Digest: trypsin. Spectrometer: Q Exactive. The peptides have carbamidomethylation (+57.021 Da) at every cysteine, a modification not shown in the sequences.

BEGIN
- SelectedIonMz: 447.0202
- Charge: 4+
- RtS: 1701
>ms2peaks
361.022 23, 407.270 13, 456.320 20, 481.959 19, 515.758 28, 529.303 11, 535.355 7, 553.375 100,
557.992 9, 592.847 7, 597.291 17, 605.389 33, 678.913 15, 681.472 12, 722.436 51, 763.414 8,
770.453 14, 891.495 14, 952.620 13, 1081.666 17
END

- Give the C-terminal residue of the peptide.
  Lysine, K.

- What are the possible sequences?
  IEVSFKEGTLKPPVIK
Posterior probability: 99%

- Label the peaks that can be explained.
  407.270 (int PPVI), 456.320 (y4), 481.959 (y13+++), 553.375 (y5), 557.992 (y15+++), 605.389 (y11++), 678.913 (y12++), 681.472 (y6), 722.436 (y13++), 952.620 (y9), 1081.666 (y10)

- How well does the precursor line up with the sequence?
  That is an error of +3.9 ppm, since the calculated m/z is 447.0185.

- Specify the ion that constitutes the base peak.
  It is y5 at m/z 553.375: the last 5 residues (PPVIK), charge 1+.

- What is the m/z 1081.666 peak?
  The identity of the m/z 1081.666 peak is y10: the last 10 residues (EGTLKPPVIK), charge 1+.

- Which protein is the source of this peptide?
  Probable plastid-lipid-associated protein 3, chloroplastic (PAP3, O82291), residues 272 to 287.